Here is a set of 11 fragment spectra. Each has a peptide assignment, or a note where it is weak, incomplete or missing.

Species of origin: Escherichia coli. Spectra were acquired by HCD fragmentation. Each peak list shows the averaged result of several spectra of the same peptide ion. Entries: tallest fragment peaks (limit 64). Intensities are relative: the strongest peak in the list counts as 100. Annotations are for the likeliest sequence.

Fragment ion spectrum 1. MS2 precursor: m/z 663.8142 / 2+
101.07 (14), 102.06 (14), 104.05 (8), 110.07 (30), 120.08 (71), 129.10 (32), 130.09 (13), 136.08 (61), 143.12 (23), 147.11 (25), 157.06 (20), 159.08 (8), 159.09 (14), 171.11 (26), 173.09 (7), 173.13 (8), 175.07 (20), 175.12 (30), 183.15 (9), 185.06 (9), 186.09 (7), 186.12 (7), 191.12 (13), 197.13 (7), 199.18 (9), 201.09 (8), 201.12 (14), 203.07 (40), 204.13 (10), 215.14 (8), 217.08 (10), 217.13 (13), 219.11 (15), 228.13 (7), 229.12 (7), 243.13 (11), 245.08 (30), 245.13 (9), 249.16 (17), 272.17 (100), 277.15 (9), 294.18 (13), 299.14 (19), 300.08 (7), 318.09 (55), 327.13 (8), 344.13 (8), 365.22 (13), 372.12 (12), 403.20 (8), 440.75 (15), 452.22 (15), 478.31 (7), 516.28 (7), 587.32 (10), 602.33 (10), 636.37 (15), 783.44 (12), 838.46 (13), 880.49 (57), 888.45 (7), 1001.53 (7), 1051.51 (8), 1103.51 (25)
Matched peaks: y1 +K (147.11); y2 +F (294.18); y3 +A (365.22); y4 +L (478.31); y6 +SA (636.37); y7 +F (783.44); y8 +P (880.49); y8²⁺ (440.75); b2 +SD (203.07); b3 +D (318.09); y1-H2O (129.10); y1-NH3 (130.09); y2-NH3 (277.15); b2-H2O (185.06); b3-H2O (300.08); a2 (175.07); int PFSA (403.20); int PFSAL (516.28); int PFSALA (587.32); imm(E) (102.06); imm(F) (120.08)
What it could be: {"SDDEPFSALAFK": "near certain, 99%"}

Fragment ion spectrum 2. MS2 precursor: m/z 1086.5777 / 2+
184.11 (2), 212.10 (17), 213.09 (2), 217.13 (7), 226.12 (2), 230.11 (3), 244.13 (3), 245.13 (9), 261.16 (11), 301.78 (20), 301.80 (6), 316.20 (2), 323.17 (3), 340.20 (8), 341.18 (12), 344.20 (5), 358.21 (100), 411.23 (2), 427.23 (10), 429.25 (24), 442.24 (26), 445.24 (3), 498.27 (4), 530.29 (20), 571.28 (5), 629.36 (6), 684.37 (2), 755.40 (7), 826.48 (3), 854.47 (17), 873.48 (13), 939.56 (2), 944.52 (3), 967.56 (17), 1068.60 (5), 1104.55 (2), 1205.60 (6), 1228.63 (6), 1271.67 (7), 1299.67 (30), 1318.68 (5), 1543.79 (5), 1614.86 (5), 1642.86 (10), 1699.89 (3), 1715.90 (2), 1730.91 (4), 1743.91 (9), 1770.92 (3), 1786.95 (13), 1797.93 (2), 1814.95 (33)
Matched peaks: y2 +NK (261.16); y3 +P (358.21); y4 +A (429.25); y5 +T (530.29); y6 +V (629.36); y8 +PF (873.48); y9 +A (944.52); y10 +C[+57.0215] (1104.55); y11 +T (1205.60); y12 +I (1318.68); y16 (1730.91); b4 (442.24); b5 +E (571.28); b6 +L (684.37); b7 +A (755.40); b8 +V (854.47); b9 +I (967.56); b10 +T (1068.60); b11 +C[+57.0215] (1228.63); b12 +A (1299.67); b14 +PF (1543.79); b15 +V (1642.86); b16 +T (1743.91); b17 +A (1814.95); y2-NH3 (244.13); y3-H2O (340.20); y3-NH3 (341.18); y4-H2O (411.23); b17-NH3 (1797.93); a8 (826.48); a9 (939.56); a12 (1271.67); a15 (1614.86); a16 (1715.90); a17 (1786.95); int PN-CO (184.11); int PN (212.10); int PF-CO (217.13); int PF (245.13); int PFV (344.20); int PFVT (445.24)
What it could be: {"RVADELAVITC[+57.0215]APFVTAPNK": "near certain, 99%"}

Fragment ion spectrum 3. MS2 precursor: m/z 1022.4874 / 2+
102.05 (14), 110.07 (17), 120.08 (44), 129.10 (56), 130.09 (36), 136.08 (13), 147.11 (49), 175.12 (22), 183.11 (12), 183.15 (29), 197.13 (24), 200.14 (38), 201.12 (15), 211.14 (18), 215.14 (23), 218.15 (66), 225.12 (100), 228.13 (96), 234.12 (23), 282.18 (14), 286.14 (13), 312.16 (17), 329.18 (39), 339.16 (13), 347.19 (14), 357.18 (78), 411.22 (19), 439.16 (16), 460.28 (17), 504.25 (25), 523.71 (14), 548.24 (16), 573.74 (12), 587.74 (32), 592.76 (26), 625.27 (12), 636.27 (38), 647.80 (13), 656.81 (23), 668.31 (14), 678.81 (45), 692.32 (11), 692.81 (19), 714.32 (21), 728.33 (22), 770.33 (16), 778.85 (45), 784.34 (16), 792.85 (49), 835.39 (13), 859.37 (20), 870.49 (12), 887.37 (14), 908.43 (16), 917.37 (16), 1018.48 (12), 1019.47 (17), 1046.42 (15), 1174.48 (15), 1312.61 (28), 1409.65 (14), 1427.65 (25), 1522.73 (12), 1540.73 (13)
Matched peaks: y1 +K (147.11); y2 +A (218.15); y3 +E (347.19); y4 +L (460.28); y8 (870.49); b2 +SL (201.12); b7 (917.37); b8 +E (1046.42); b9 +Q (1174.48); y1-H2O (129.10); y1-NH3 (130.09); y2-H2O (200.14); y3-H2O (329.18); b2-H2O (183.11); int PIA (282.18); int PIAE (411.22); imm(E) (102.05); imm(F) (120.08)
What it could be: {"SLNFLD[+79.9663]FEQPIAELEAK": "near certain, 99%"}

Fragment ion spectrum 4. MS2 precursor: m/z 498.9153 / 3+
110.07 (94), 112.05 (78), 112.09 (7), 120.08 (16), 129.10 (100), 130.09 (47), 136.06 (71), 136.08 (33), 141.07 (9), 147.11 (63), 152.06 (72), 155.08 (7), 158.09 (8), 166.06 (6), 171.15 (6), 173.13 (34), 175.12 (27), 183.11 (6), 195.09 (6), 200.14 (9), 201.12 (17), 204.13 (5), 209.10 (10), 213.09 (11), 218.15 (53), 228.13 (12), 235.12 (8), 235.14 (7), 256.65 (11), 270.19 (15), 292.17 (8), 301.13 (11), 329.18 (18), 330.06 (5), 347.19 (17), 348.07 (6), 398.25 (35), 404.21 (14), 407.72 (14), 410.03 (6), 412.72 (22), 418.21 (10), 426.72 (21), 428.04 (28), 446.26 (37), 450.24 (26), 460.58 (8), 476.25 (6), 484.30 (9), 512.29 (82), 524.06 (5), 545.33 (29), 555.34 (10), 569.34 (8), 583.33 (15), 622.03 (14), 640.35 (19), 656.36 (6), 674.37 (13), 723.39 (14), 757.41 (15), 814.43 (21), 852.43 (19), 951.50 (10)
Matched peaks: y1 +K (147.11); y2 +A (218.15); y3 +E (347.19); y4 +V (446.26); y5 +V (545.33); y6 +E (674.37); b2 +RI (270.19); b3 +Q (398.25); b4 +N (512.29); b4²⁺ (256.65); b5 +A (583.33); b5²⁺ (292.17); b6 +G (640.35); y1-H2O (129.10); y1-NH3 (130.09); y2-H2O (200.14); y2-NH3 (201.12); y3-H2O (329.18); y6-H2O (656.36); y7-H3PO4 (757.41); y8-H3PO4 (814.43); y8-H3PO4²⁺ (407.72); b7-H3PO4 (723.39); b8-H3PO4 (852.43); b8-H3PO4²⁺ (426.72); b9-H3PO4 (951.50); b9-H3PO4²⁺ (476.25); a4 (484.30); a5 (555.34); imm(R-NH3) (112.09)
What it could be: {"RIQNAGT[+79.9663]EVVEAK": "near certain, 99%"}

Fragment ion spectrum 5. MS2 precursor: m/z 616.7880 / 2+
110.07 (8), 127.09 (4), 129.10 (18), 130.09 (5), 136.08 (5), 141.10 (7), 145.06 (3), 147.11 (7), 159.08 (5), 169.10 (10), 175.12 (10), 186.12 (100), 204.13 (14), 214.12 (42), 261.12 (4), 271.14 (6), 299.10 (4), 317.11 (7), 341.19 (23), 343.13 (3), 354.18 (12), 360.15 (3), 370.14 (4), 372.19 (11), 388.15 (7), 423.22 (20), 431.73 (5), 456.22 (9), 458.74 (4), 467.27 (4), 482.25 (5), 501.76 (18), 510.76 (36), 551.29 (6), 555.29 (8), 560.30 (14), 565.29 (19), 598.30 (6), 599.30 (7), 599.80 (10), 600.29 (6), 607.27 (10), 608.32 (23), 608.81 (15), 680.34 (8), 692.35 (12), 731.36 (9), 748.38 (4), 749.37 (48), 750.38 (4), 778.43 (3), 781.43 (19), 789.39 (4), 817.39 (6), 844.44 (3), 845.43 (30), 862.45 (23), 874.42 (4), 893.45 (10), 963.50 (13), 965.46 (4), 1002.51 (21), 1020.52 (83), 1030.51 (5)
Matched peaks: y1 +R (175.12); y7 (748.38); y8 +P (845.43); y8²⁺ (423.22); y9²⁺ +A (458.74); b2 +SG (145.06); b4 +GD (317.11); b5 +A (388.15); y7-NH3 (731.36); y8-CH4SO (781.43); b4-H2O (299.10); b5-H2O (370.14); a5 (360.15)
What it could be: {"SGGDAPGM[+15.9949]NAAIR": "very likely, 90%"}

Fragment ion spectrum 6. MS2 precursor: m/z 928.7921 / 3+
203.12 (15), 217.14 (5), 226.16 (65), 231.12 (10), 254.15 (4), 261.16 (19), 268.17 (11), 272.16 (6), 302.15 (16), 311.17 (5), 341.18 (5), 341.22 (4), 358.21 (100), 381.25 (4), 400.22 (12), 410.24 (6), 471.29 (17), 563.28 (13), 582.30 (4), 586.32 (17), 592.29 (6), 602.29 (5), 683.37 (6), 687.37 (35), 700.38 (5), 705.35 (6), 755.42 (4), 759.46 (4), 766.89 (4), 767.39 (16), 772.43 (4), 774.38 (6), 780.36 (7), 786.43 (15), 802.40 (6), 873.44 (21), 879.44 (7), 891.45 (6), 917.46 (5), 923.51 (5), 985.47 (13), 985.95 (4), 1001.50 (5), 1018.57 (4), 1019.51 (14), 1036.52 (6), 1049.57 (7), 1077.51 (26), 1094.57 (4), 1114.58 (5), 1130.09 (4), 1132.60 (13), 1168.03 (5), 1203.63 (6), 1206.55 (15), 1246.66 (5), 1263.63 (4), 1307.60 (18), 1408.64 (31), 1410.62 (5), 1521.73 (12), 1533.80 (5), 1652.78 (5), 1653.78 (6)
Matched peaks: y2 +KN (261.16); y3 +P (358.21); y4 +L (471.29); y5 +D (586.32); y6 +T (687.37); y7 +V (786.43); y9 +C[+57.0215]M (1077.51); y10 +E (1206.55); y11 +T (1307.60); y12 +T (1408.64); y13 +I (1521.73); y14 +M (1652.78); b3 +SAL (272.16); b4 +Q (400.22); b5 +Y (563.28); b7 +AA (705.35); b9 +SV (891.45); b11 +AG (1019.51); b12 +L (1132.60); b13 +M (1263.63); y3-NH3 (341.18); b3-H2O (254.15); b8-H2O (774.38); b9-H2O (873.44); b11-H2O (1001.50); b12-H2O (1114.58); int MV-CO (203.12); int PK (226.16); int MV (231.12); int GLM (302.15); int VAGL (341.22); y14 iso1 (1653.78)
What it could be: {"SALQYAASVAGLMITTEC[+57.0215]MVTDLPKN": "near certain, 99%"}

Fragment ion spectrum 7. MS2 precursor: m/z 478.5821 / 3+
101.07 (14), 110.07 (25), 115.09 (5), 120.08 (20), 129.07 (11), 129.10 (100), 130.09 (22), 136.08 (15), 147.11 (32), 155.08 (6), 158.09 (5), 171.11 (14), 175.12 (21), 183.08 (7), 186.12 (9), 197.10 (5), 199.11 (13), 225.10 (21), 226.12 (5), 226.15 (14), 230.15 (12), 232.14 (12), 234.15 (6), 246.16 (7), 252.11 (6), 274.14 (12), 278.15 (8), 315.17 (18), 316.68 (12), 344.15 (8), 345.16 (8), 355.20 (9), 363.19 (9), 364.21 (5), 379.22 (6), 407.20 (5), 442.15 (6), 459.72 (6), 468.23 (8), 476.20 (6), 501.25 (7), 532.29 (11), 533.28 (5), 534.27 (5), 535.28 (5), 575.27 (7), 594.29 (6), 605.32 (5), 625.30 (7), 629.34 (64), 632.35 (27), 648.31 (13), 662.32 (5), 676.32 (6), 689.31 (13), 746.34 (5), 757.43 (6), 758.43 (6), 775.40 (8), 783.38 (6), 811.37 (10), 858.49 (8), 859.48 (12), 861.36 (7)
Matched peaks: y1 +K (147.11); y2 +M (278.15); y3 +E (407.20); y5 +PK (632.35); y5²⁺ (316.68); y8 +GGL (859.48); y11²⁺ +HNV (605.32); b2 +SH (225.10); b4 +HN (476.20); b5 +V (575.27); b7 +GG (689.31); b7²⁺ (345.16); y1-H2O (129.10); y1-NH3 (130.09); y6-H2O²⁺ (364.21); b3-H2O (344.15); a2 (197.10); int PKE (355.20); imm(H) (110.07)
What it could be: {"SHHNVGGLPKEMK": "near certain, 99%"}

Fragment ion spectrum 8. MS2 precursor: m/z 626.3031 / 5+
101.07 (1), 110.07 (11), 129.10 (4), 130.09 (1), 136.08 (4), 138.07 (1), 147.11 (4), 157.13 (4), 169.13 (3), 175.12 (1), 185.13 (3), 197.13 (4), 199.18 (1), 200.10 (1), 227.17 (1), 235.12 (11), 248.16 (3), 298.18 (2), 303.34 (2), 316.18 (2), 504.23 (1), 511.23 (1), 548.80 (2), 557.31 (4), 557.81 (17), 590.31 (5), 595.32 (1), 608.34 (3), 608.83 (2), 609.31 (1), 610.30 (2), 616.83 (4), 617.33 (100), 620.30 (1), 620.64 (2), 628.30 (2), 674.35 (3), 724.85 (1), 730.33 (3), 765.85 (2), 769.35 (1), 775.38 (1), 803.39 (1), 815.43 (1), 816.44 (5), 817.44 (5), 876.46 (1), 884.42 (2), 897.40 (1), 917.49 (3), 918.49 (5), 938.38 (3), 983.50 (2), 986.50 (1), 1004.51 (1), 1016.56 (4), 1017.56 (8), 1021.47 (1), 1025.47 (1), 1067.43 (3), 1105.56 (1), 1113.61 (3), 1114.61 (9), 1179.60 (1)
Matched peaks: y1 +R (175.12); y7 (884.42); y8 +V (983.50); y10 +PV (1179.60); y10²⁺ (590.31); y12²⁺ +PA (674.35); b13²⁺ (628.30); b15²⁺ +M[+15.9949]G (730.33); b16²⁺ +A (765.85); int PV-CO (169.13); int PV (197.13); imm(Q) (101.07); imm(H) (110.07); imm(Y) (136.08)
What it could be: {"RVGDKDTGPNTGGM[+15.9949]GAYSPAPVVTDEVHQR": "very likely, 90%"}

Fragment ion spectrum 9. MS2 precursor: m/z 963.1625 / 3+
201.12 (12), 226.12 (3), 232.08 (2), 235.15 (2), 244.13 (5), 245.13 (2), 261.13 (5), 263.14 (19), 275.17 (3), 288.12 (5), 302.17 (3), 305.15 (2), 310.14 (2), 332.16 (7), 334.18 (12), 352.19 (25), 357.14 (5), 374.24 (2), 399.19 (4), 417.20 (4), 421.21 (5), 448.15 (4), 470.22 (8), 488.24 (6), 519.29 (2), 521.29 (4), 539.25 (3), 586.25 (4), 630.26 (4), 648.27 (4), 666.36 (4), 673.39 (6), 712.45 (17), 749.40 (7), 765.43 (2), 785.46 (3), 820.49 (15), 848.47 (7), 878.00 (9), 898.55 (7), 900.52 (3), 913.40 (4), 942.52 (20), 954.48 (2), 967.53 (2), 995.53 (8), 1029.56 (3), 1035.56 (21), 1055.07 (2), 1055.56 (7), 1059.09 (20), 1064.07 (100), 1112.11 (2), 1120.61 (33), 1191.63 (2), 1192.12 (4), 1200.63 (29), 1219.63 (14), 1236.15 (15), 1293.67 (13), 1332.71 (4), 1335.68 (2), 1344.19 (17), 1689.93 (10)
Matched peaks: y13²⁺ (712.45); y15²⁺ +TD (820.49); y16²⁺ +D (878.00); y17²⁺ +E (942.52); y18²⁺ +W (1035.56); y19²⁺ +G (1064.07); y20²⁺ +I (1120.61); y21²⁺ +C[+57.0215] (1200.63); y22²⁺ +A (1236.15); y23²⁺ +D (1293.67); y24²⁺ +T (1344.19); b2 +SI (201.12); b3 +T (302.17); b4 +D (417.20); b5 +A (488.24); b6 +C[+57.0215] (648.27); y19-H2O²⁺ (1055.07); y19-NH3²⁺ (1055.56); y20-NH3²⁺ (1112.11); y21-H2O²⁺ (1191.63); y21-NH3²⁺ (1192.12); y24-NH3²⁺ (1335.68); b4-H2O (399.19); b5-H2O (470.22); b6-H2O (630.26); int AC[+57.0215] (232.08); int TDA (288.12); int TDAC[+57.0215] (448.15)
What it could be: {"SITDAC[+57.0215]IGWEDTDALLRQLANAVKAR": "very likely, 90%"}

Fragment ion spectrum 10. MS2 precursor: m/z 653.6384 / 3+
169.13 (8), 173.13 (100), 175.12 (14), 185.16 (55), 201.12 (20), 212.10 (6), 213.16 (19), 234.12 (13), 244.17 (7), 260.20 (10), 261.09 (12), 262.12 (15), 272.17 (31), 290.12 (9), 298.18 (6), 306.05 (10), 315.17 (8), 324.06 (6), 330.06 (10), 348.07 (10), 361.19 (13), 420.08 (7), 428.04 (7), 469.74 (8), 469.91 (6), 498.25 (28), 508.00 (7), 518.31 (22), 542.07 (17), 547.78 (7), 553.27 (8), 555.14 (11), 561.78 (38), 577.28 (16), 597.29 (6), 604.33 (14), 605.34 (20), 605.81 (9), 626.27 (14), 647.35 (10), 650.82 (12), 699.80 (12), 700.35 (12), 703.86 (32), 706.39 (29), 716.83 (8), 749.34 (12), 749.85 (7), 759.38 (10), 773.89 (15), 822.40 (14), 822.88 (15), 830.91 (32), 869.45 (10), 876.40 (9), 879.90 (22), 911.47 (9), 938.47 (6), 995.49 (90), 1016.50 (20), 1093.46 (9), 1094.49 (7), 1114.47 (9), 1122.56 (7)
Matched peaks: y2 +IK (260.20); y11 (1114.47); y12²⁺ +H (626.27); y13²⁺ +F (699.80); y14²⁺ +V (749.34); y15²⁺ +F (822.88); y16²⁺ +N (879.90); b2 +SL (201.12); b3 +N (315.17); y11-H3PO4 (1016.50); y12-H3PO4²⁺ (577.28); y13-H3PO4²⁺ (650.82); y14-H3PO4²⁺ (700.35); y15-H3PO4²⁺ (773.89); y16-H3PO4²⁺ (830.91); a2 (173.13); int NFV (361.19); y14²⁺ iso1 (749.85)
What it could be: {"SLNFVFHGGS[+79.9663]GSTAQEIK": "long shot, 35%", "SLNFVFHGGSGS[+79.9663]TAQEIK": "long shot, 30%", "SLNFVFHGGSGST[+79.9663]AQEIK": "long shot, 25%"}
Too few site-determining ions to place the modification firmly.

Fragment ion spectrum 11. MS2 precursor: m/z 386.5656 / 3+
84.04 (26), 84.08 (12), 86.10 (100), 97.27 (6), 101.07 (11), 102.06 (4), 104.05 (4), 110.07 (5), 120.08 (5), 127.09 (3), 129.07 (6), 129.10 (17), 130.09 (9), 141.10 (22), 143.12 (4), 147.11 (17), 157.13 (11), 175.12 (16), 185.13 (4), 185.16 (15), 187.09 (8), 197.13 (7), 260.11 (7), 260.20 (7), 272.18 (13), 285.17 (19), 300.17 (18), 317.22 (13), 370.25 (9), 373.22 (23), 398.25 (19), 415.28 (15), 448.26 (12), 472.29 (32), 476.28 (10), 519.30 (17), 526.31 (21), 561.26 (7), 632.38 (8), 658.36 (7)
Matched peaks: y1 +K (147.11); y2 +L (260.20); y3 +G (317.22); y4 +M (448.26); y5 +A (519.30); y6 +I (632.38); b2 +RQ (285.17); b3 +L (398.25); b4 +Q (526.31); y1-H2O (129.10); y1-NH3 (130.09); a3 (370.25); int IA-CO (157.13); int IA (185.13); int AMG (260.11); imm(Q-NH3) (84.04); imm(K-NH3) (84.08); imm(L/I) (86.10); imm(Q) (101.07); imm(M) (104.05)
What it could be: {"RQLQIAMGLK": "near certain, 99%"}